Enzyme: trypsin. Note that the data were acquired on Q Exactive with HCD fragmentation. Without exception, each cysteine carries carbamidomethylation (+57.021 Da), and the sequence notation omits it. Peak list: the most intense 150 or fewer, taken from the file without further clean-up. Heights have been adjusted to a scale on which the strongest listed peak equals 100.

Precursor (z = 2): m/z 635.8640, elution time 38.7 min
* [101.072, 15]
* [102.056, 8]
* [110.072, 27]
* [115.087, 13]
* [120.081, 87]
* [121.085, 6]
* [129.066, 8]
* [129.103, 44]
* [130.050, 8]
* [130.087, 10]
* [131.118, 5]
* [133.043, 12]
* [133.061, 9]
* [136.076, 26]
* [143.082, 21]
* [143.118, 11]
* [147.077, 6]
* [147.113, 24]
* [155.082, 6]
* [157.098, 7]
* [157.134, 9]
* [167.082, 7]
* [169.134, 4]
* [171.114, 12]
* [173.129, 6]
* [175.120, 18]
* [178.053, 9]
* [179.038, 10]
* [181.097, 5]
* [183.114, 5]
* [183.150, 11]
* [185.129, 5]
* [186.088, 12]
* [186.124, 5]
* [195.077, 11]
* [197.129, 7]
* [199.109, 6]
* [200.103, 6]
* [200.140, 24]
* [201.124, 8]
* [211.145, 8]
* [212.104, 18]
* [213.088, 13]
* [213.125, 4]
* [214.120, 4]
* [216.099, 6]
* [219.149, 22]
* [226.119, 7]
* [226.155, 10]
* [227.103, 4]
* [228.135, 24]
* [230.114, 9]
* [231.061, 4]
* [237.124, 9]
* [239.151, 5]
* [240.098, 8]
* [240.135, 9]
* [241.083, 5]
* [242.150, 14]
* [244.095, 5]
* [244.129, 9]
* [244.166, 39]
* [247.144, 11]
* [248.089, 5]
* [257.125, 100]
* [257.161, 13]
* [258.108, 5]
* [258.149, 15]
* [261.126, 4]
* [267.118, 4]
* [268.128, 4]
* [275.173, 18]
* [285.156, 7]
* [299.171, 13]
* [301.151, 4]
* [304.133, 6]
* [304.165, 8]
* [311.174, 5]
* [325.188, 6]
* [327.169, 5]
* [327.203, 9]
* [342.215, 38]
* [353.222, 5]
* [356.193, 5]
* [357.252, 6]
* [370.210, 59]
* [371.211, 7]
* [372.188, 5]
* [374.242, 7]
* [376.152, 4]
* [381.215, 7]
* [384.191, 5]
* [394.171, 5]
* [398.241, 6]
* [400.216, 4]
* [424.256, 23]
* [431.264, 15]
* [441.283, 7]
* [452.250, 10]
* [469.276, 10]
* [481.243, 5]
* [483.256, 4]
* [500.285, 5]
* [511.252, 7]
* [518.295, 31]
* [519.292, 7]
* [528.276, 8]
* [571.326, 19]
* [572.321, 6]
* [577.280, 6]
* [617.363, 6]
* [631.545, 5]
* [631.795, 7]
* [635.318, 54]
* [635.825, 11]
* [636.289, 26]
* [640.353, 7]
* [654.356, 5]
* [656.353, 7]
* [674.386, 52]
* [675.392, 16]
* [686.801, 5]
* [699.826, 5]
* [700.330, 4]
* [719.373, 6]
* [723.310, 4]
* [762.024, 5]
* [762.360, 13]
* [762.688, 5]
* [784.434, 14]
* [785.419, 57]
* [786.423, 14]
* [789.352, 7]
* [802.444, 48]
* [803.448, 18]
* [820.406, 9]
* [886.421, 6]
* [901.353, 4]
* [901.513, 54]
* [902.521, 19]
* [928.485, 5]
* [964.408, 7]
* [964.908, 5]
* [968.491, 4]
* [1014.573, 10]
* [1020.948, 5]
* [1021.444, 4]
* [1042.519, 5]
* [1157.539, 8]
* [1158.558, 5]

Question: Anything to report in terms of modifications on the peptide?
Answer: No reportable modification.

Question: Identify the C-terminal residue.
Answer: K, lysine.

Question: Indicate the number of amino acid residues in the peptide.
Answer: Residue count: 13.

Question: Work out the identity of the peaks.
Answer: y1 +K = 147.11 | y2 +Q = 275.17 | y3 +V = 374.24 | y4 +G = 431.26 | y5 +S = 518.30 | y6 +V = 617.36 | y7 +G = 674.39 | y8 +Q = 802.44 | y9 +V = 901.51 | b2 +AA = 143.08 | b3 +N = 257.13 | b4 +L = 370.21 | b5 +V = 469.28 | b7 +QG = 654.36 | y1-H2O = 129.10 | y1-NH3 = 130.09 | y2-H2O = 257.16 | y2-NH3 = 258.15 | y5-H2O = 500.29 | y8-H2O = 784.43 | y8-NH3 = 785.42 | b3-NH3 = 240.10 | b5-NH3 = 452.25 | a2 = 115.09 | a4 = 342.22 | a5 = 441.28 | internal GVS-H2O = 226.12 | internal GVS = 244.13 | internal VQG = 285.16 | internal ANL = 299.17 | internal GVSG = 301.15 | internal NLV = 327.20 | internal QGVS = 372.19 | internal ANLV = 398.24 | Q immonium = 101.07 | b4 isotope = 371.21 | y7 isotope = 675.39 | y8-NH3 isotope = 786.42 | y8 isotope = 803.45 | y9 isotope = 902.52

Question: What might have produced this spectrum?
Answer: AANLVQGVSGVQK (0.99)

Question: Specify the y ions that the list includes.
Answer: y1, y2, y3, y4, y5, y6, y7, y8 and y9.

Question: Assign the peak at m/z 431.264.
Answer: m/z 431.264 is identified as y4, representing the last 4 residues (GVQK), charge 1+.